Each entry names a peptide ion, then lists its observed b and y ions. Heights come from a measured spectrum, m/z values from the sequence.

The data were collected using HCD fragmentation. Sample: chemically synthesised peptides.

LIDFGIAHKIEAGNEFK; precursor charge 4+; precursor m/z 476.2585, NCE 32
147.1128/239 y1; 227.1754/184 b2; 269.1370/2 y4 2+; 294.1812/499 y2; 333.1663/7 y6 2+;
342.2024/53 b3; 391.5401/20 y10 3+; 415.2192/53 y11 3+; 423.2238/51 y3; 452.9138/26 y12 3+;
454.2296/5 y8 2+; 471.9210/83 y13 3+; 489.2708/7 b4; 498.2873/31 b9 2+; 518.2771/124 y9 2+;
520.9438/136 y14 3+; 537.2667/53 y4; 546.2922/34 b5; 559.2861/112 y15 3+; 586.8066/431 y10 2+;
594.2882/177 y5; 596.9808/14 y16 3+; 622.3251/488 y11 2+; 665.3253/264 y6; 678.8671/127 y12 2+;
707.3779/999 y13 2+; 740.4014/6 b14 2+; 780.9121/311 y14 2+; 794.3679/260 y7; 838.4255/314 y15 2+;
907.4520/310 y8; 1035.5470/227 y9; 1172.6058/48 y10; 1243.6429/31 y11

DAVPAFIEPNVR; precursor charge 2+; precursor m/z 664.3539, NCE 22
175.1190/2 y1; 187.0713/53 b2; 286.1397/68 b3; 383.1925/5 b4; 437.7427/6 y7 2+;
454.2296/6 b5; 473.2613/1 y8 2+; 485.2831/34 y4; 521.7877/999 y9 2+; 571.3218/32 y10 2+;
601.2980/16 b6; 614.3256/40 y5; 714.3821/9 b7; 727.4097/45 y6; 843.4247/5 b8;
874.4781/45 y7; 945.5153/16 y8; 1042.5680/179 y9; 1141.6365/1 y10

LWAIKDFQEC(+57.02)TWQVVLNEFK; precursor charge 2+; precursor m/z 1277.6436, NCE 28
294.1812/209 y2; 300.1707/279 b2; 371.2078/999 b3; 423.2238/211 y3; 484.2918/299 b4;
537.2667/549 y4; 650.3508/702 y5; 727.4138/500 b6; 749.4192/520 y6; 848.4876/204 y7;
874.4822/240 b7; 976.5462/233 y8; 1036.0013/558 y16 2+; 1128.0619/306 y18 2+; 1263.6732/212 y10;
1552.7465/273 y12

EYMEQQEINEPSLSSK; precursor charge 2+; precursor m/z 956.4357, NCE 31
147.1128/54 y1; 234.1448/122 y2; 293.1132/425 b2; 321.1768/283 y3; 424.1537/93 b3;
434.2609/88 y4; 521.2930/67 y5; 553.1963/73 b4; 618.3457/999 y6; 681.2549/50 b5;
747.3883/151 y7; 809.3134/51 b6; 861.4312/461 y8; 938.3560/71 b7; 974.5153/293 y9;
1051.4401/24 b8; 1103.5579/353 y10; 1231.6165/202 y11; 1294.5256/23 b10; 1359.6750/107 y12;
1488.7177/118 y13; 1619.7582/48 y14

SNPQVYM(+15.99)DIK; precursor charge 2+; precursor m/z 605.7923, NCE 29
147.1128/57 y1; 202.0822/130 b2; 260.1969/169 y2; 299.1350/15 b3; 375.2238/23 y3;
427.1936/15 b4; 456.7284/8 y7 2+; 505.2548/999 y8 2+; 522.2592/31 y4; 526.2620/13 b5;
562.2762/6 y9 2+; 685.3225/174 y5; 784.3909/221 y6; 912.4495/86 y7; 1009.5023/223 y8

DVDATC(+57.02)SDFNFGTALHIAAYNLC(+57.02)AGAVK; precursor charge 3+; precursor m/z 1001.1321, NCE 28
147.1128/67 y1; 215.1026/494 b2; 330.1296/999 b3; 374.2398/99 y4; 401.1667/446 b4;
445.2769/48 y5; 502.2144/241 b5; 605.3076/87 y6; 662.2450/74 b6; 694.3612/143 y13 2+;
718.3916/51 y7; 786.4218/103 y15 2+; 836.9456/61 y16 2+; 865.4564/183 y17 2+; 938.9905/145 y18 2+;
995.4979/414 y9; 1066.5350/86 y10; 1069.5463/202 y20 2+; 1127.0597/159 y21 2+; 1137.5721/306 y11;
1170.5757/431 y22 2+; 1250.5911/408 y23 2+; 1301.1149/257 y24 2+; 1336.6334/77 y25 2+; 1387.7151/163 y13

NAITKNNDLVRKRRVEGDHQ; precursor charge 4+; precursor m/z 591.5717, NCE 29
147.0764/253 y1; 186.0873/318 b2; 284.1353/278 y2; 299.1714/200 b3; 400.2191/34 b4;
456.1837/22 y4; 498.2867/131 y12 3+; 574.6433/11 y14 3+; 612.6576/113 y15 3+; 636.7010/15 b16 3+;
655.3560/159 y16 3+; 689.0385/999 y17 3+; 694.0505/354 b18 3+; 726.7332/612 y18 3+; 739.7368/219 b19 3+;
746.9264/19 y12 2+; 750.4122/70 y19 3+; 871.4268/35 b8; 918.4828/17 y15 2+

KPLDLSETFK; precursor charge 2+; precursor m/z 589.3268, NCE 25
147.1128/160 y1; 226.1550/166 b2; 294.1812/109 y2; 339.2391/65 b3; 395.2289/124 y3;
442.7398/16 b8 2+; 454.2660/118 b4; 476.7529/9 y8 2+; 516.2740/19 b9 2+; 524.2715/19 y4;
525.2793/837 y9 2+; 567.3501/33 b5; 611.3035/93 y5; 654.3821/11 b6; 724.3876/192 y6;
783.4247/91 b7; 839.4146/241 y7; 884.4724/119 b8; 952.4986/285 y8; 1031.5408/170 b9;
1049.5514/999 y9

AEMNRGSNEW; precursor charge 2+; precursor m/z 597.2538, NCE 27
201.0870/404 b2; 205.0972/546 y1; 332.1275/22 b3; 334.1397/46 y2; 430.6876/41 b8 2+;
446.1704/12 b4; 448.1827/24 y3; 495.2089/181 b9 2+; 497.2140/57 y8 2+; 535.2147/11 y4;
561.7353/17 y9 2+; 592.2361/12 y5; 602.2715/121 b5; 659.2930/51 b6; 746.3250/131 b7;
748.3373/41 y6; 860.3679/354 b8; 862.3802/187 y7; 989.4105/999 b9; 993.4207/454 y8;
1122.4633/18 y9

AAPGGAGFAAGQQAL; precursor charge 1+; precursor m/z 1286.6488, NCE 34
132.1019/70 y1; 143.0815/56 b2; 203.1390/44 y2; 240.1343/10 b3; 297.1557/35 b4;
331.1976/129 y3; 354.1772/248 b5; 425.2143/144 b6; 482.2358/286 b7; 516.2776/40 y5;
587.3148/65 y6; 629.3042/999 b8; 658.3519/99 y7; 700.3413/333 b9; 771.3784/121 b10;
805.4203/14 y8; 828.3999/50 b11; 862.4418/18 y9; 956.4584/38 b12; 990.5003/17 y11;
1047.5217/13 y12; 1084.5171/29 b13; 1144.5746/305 y13; 1155.5542/9 b14

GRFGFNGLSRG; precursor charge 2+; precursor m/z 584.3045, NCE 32
214.1299/272 b2; 232.1404/131 y2; 432.2565/150 y4; 477.7432/149 y9 2+; 489.2780/320 y5;
546.7885/576 b10 2+; 555.7938/632 y10 2+; 603.3209/410 y6; 679.3311/157 b6; 736.3525/350 b7;
750.3893/290 y7; 807.4108/699 y8; 849.4366/371 b8; 936.4686/311 b9; 954.4792/999 y9

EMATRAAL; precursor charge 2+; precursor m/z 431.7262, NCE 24
132.1019/398 y1; 203.1390/111 y2; 261.0904/105 b2; 274.1761/12 y3; 301.6847/150 y6 2+;
332.1275/9 b3; 366.1789/22 b7 2+; 367.2049/36 y7 2+; 430.2773/158 y4; 531.3250/386 y5;
602.3621/999 y6; 660.3134/19 b6; 731.3505/64 b7; 733.4025/42 y7

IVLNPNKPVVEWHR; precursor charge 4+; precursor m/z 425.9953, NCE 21
156.5926/6 y2 2+; 175.1190/21 y1; 213.1598/315 b2; 249.6322/51 y3 2+; 308.1680/14 y7 3+;
312.1779/31 y2; 314.1535/15 y4 2+; 326.2438/12 b3; 350.8663/2 y8 3+; 363.6877/21 y5 2+;
390.2423/2 b7 2+; 413.2219/3 y6 2+; 421.2315/296 y10 3+; 438.7687/4 b8 2+; 440.2867/18 b4;
459.2458/155 y11 3+; 461.7483/105 y7 2+; 488.3029/12 b9 2+; 496.9405/483 y12 3+; 498.2572/74 y3;
525.7958/29 y8 2+; 529.9633/324 y13 3+; 537.8372/6 b10 2+; 582.8173/30 y9 2+; 602.3585/4 b11 2+;
627.2997/59 y4; 631.3436/999 y10 2+; 651.3824/5 b6; 688.3651/221 y11 2+; 726.3682/27 y5;
744.9072/25 y12 2+; 779.4774/2 b7; 825.4366/5 y6; 922.4894/56 y7; 975.5986/2 b9;
1050.5844/3 y8